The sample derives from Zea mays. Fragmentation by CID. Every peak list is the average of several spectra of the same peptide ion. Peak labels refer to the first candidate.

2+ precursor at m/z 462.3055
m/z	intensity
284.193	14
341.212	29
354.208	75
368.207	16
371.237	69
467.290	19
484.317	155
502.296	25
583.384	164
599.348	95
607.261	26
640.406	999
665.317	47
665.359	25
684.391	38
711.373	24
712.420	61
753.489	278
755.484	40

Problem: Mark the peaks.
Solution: 284.19 [b3] | 341.21 [b4] | 354.21 [y3-NH3] | 371.24 [y3] | 467.29 [y4-NH3] | 484.32 [y4] | 583.38 [y5] | 640.41 [y6] | 753.49 [y7]

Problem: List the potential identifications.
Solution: GLIGVLPVR
Chance of being right: 0.99

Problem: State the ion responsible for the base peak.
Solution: The ion observed at m/z 640.406 is y6. It represents the last 6 residues (GVLPVR), charge 1+.

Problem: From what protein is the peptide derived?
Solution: Lon protease homolog 2, peroxisomal (LON1, P93647), residues 52 to 60.

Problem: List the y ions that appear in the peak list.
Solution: y3, y4, y5, y6 and y7.